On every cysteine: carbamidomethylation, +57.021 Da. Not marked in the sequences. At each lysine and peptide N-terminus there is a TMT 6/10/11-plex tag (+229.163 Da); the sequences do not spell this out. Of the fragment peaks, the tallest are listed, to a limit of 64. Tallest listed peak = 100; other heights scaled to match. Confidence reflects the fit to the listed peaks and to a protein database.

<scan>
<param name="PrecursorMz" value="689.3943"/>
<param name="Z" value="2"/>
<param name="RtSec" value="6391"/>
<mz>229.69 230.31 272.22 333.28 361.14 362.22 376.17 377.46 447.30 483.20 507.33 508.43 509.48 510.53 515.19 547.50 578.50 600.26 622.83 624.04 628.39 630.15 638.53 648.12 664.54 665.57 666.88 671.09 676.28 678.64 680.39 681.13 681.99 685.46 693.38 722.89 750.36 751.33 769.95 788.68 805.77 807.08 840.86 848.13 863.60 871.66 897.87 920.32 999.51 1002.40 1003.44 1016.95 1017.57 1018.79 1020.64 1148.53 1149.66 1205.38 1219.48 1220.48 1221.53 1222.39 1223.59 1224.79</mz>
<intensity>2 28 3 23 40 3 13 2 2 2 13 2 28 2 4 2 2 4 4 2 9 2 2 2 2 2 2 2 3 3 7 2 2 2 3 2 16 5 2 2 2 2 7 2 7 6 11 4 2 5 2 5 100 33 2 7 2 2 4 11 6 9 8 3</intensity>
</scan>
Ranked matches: {"MPGLGWMK": "very high, 99%"}
PTMs: only the fixed ones
Calculated monoisotopic mass: 1376.7714 Da
Bond coverage: 6 of 7
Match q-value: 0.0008
Measured neutral mass: 1376.774 Da
Residues whose order the peaks leave open: P2-G3
Ion assignments:
376.17 y1
507.33 y2
693.38 y3
750.36 y4
863.60 y5
1017.57 y7
509.48 y7++
361.14 b1
515.19 b3
628.39 b4
1002.40 b7
676.28 y3-NH3
999.51 y7-H2O
333.28 a1
600.26 a4
680.39 precursor-H2O++
362.22 b1 M+1
508.43 y2 M+1
751.33 y4 M+1
1003.44 b7 M+1

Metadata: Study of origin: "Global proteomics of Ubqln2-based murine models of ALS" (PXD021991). Species in the dataset: Homo sapiens and Mus musculus. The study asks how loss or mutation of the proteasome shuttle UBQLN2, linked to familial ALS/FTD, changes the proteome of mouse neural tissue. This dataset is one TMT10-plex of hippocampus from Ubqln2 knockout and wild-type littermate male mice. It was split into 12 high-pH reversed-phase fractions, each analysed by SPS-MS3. Proteins were cut into peptides with trypsin. Peptide fragmentation: CID. Fragment tolerance: 0.5 m/z.